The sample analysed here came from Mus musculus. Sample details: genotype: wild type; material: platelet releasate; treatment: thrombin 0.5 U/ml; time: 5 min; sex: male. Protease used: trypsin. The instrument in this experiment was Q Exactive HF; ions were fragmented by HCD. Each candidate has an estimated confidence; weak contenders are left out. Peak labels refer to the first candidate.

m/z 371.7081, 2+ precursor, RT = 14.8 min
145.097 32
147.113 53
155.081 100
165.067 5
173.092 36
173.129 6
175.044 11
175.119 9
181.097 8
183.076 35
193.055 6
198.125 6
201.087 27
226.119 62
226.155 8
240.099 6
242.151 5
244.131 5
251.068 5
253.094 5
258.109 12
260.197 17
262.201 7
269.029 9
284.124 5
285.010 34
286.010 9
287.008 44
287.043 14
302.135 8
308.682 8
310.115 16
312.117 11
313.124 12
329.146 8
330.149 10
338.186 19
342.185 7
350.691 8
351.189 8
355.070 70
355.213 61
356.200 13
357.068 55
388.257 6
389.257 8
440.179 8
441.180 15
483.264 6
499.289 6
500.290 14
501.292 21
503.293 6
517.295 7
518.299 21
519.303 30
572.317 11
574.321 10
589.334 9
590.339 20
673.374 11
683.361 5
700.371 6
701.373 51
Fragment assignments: 155.081 = b2-H2O, 226.119 = b3-H2O, 147.113 = y1, 173.092 = b2, 145.097 = a2, 260.197 = y2, 499.289 = y4, 388.257 = y3, 244.131 = b3, 284.124 = TAE[-18.0106] internal
Proposed sequence: ATAE[-18.0106]QLK
Probability correct: 75%
Could also be: AT[-18.0106]AEQLK (10%)
Same sequence; the site is what is uncertain.
Protein match: Albumin (Alb, P07724); Location: 563-569; Precursor neutral mass: 741.402 Da